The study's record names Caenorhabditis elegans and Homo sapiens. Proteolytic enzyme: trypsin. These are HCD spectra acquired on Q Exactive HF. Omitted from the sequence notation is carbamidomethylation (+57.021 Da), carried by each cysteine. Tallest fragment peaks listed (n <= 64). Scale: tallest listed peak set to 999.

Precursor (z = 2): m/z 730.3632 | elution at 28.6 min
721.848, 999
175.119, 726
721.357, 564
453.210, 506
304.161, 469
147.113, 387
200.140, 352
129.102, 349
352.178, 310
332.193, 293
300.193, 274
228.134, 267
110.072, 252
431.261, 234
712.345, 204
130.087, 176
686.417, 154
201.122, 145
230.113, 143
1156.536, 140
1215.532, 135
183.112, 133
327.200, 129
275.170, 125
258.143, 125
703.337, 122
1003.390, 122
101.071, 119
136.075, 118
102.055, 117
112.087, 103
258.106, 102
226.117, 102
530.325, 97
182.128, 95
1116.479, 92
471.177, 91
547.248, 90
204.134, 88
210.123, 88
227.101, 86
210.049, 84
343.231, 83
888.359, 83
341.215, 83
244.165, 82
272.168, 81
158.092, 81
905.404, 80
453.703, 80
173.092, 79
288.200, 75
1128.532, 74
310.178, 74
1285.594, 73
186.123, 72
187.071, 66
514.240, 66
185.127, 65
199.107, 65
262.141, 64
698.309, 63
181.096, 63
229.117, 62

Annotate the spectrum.
175.119 y1, 304.161 y2, 547.248 y4, 703.337 y5, 905.404 y7, 453.210 y7²⁺, 228.134 b2, 327.200 b3, 1285.594 b11, 158.092 y1-NH3, 1003.390 y8-NH3, 1116.479 y9-NH3, 210.123 b2-H2O, 310.178 b3-NH3, 101.071 a1, 200.140 a2, 721.357 precursor-H2O²⁺, 721.848 precursor-NH3²⁺, 201.122 internal LD-CO, 229.117 internal LD, 102.055 immonium E, 112.087 immonium R-NH3

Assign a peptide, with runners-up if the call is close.
QVVLDSDRNEER (prob. 99%)

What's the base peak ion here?
That peak, m/z 721.848, is precursor-NH3²⁺: the whole peptide after loss of ammonia.

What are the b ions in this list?
b2, b3 and b11.

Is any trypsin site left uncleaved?
Cleavage did not occur after R8; the total is 1.

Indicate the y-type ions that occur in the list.
y1, y2, y4, y5 and y7.